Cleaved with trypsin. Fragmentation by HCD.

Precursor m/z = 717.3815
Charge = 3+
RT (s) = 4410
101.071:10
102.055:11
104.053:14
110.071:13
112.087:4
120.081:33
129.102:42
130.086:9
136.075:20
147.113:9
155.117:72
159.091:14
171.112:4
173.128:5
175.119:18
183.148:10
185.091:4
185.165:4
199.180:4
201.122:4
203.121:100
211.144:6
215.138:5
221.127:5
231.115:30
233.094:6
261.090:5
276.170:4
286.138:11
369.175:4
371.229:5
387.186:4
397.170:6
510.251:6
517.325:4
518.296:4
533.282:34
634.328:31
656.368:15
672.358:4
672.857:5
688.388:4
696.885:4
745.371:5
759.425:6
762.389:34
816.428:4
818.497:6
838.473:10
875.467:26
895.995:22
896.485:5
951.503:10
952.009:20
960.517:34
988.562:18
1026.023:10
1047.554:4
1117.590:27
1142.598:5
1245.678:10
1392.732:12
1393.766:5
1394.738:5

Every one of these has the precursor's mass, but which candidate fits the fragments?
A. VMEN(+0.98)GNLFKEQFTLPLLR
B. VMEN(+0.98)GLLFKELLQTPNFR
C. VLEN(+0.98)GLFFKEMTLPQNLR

VMEN(+0.98)GLLFKELLQTPNFR, listed as B.

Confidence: near certain, 99%
Marked peaks: Imm-Q 101.07, Imm-E 102.06, Imm-M 104.05, Imm-R-NH3 112.09, Imm-F 120.08, internal GL 171.11, y1 175.12, a2 203.12, b2 231.12, internal ME-CO 233.09, internal ME 261.09, internal FK 276.17, internal N(+0.98)GL 286.14, internal KEL 371.23, internal LFKE 518.30, y4 533.28, y5 634.33, y11++ 696.89, y6-NH3 745.37, y6 762.39, y14++ 838.47, y7 875.47, y15++ 896.00, y16-H2O++ 951.50, y16-NH3++ 952.01, y16++ 960.52, y8 988.56, y17++ 1026.02, y9 1117.59, y10 1245.68